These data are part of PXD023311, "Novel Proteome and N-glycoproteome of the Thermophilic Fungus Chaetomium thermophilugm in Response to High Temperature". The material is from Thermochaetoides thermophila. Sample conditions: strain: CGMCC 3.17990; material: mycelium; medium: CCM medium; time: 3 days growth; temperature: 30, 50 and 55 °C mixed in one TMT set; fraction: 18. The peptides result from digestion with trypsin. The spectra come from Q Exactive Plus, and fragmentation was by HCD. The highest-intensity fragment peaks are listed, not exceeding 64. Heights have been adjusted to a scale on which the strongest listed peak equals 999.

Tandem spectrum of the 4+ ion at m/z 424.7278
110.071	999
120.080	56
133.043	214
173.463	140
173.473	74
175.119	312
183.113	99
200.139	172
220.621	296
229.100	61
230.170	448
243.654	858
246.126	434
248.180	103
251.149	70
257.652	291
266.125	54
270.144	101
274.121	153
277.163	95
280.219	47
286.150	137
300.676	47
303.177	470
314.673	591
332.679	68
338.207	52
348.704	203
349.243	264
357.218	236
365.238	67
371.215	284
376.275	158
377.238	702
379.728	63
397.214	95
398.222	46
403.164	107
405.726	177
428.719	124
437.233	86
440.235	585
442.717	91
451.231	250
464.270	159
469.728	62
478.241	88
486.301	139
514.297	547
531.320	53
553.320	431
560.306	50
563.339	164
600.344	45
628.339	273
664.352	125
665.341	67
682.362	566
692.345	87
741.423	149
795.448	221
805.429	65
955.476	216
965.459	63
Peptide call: [+229.1629]-FHNIC[+57.0215]IELHQR
P(correct): 0.99
Precursor mass error: -3.3 ppm; Share of listed intensity explained: 73%; Residues whose order the peaks leave open: none
Peak annotations:
m/z 175.119: y1
m/z 303.177: y2
m/z 440.235: y3
m/z 220.621: y3^2
m/z 553.320: y4
m/z 277.163: y4^2
m/z 682.362: y5
m/z 795.448: y6
m/z 398.222: y6^2
m/z 955.476: y7
m/z 478.241: y7^2
m/z 377.238: b1
m/z 514.297: b2
m/z 257.652: b2^2
m/z 628.339: b3
m/z 314.673: b3^2
m/z 741.423: b4
m/z 371.215: b4^2
m/z 451.231: b5^2
m/z 286.150: y2-NH3
m/z 664.352: y5-H2O
m/z 665.341: y5-NH3
m/z 332.679: y5-H2O^2
m/z 469.728: y7-NH3^2
m/z 442.717: b5-NH3^2
m/z 349.243: a1
m/z 486.301: a2
m/z 600.344: a3
m/z 246.126: int IC[+57.0215]-CO
m/z 251.149: int LH
m/z 266.125: int HQ
m/z 274.121: int IC[+57.0215]
m/z 403.164: int C[+57.0215]IE
m/z 110.071: imm H
m/z 120.080: imm F
m/z 133.043: imm C(cam)
m/z 230.170: cleaved tag